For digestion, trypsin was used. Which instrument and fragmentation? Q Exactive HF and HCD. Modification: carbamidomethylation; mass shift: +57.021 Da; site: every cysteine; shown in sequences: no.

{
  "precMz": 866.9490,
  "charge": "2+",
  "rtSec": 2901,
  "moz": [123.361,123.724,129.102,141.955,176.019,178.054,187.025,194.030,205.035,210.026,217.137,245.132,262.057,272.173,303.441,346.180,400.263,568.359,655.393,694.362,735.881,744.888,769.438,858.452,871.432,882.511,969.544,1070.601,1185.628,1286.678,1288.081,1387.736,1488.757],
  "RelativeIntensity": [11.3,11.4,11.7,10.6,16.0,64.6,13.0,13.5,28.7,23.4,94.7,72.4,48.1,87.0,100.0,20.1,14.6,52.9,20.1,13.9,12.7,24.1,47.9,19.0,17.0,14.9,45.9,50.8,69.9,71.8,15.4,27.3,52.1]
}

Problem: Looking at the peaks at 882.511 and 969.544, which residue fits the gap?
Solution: Taking the difference yields 87.033, in agreement with serine (S), residue mass 87.032.

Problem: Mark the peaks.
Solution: [(217.14, "a2"), (245.13, "b2"), (272.17, "y2"), (346.18, "b3"), (400.26, "y3"), (568.36, "y5"), (655.39, "y6"), (694.36, "y13(2+)"), (735.88, "y14-H2O(2+)"), (744.89, "y14(2+)"), (769.44, "y7"), (858.45, "precursor-NH3(2+)"), (882.51, "y8"), (969.54, "y9"), (1070.60, "y10"), (1185.63, "y11"), (1286.68, "y12"), (1387.74, "y13"), (1488.76, "y14")]

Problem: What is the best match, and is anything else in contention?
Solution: MLTTTDTSLNSPAKPR
Assignment confidence: almost certain, 99%

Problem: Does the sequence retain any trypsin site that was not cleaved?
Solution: It has none.

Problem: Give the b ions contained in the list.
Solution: b2 and b3.

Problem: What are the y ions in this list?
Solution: y2, y3, y5, y6, y7, y8, y9, y10, y11, y12, y13 and y14.